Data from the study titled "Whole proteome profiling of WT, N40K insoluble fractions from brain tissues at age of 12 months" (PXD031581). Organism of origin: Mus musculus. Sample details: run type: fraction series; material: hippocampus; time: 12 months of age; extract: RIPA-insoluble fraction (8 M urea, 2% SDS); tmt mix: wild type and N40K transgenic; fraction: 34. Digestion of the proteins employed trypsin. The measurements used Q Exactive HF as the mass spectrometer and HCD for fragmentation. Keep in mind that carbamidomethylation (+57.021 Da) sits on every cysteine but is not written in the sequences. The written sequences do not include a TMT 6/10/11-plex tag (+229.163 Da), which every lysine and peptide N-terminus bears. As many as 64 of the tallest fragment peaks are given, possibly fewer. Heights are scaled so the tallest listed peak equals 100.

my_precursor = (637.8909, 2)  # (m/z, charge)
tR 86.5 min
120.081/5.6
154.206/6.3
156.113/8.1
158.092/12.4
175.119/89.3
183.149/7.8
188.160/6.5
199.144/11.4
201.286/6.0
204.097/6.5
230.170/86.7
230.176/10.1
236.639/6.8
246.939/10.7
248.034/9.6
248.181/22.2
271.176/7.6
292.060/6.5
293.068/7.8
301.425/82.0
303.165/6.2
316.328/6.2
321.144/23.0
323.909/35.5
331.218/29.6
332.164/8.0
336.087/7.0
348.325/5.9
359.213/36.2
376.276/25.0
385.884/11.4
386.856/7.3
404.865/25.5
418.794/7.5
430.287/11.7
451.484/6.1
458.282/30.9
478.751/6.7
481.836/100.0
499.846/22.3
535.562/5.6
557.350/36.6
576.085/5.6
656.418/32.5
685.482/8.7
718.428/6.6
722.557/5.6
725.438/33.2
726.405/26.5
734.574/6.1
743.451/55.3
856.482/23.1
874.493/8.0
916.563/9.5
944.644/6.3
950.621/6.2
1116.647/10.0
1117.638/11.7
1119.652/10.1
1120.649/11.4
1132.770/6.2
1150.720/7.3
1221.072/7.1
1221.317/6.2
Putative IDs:
1. EVVVSMLLR - almost certain, 99%
Monoisotopic mass: 1273.7631 Da
Matched intensity: 44%
Backbone bonds with an ion: 7 of 8
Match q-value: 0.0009
From protein: Huntingtin (Htt, P42859)
Position in protein: 1549-1557
Protein's organism: Mus musculus
Precursor neutral mass: 1273.767 Da
Ions assigned: 175.119 (y1+) | 718.428 (y6+) | 916.563 (y8+) | 359.213 (b1+) | 458.282 (b2+) | 557.350 (b3+) | 656.418 (b4+) | 743.451 (b5+) | 874.493 (b6+) | 158.092 (y1-NH3+) | 271.176 (y2-NH3+) | 725.438 (b5-H2O+) | 856.482 (b6-H2O+) | 331.218 (a1+) | 430.287 (a2+) | 332.164 (int. SML) | 230.170 (whole tag)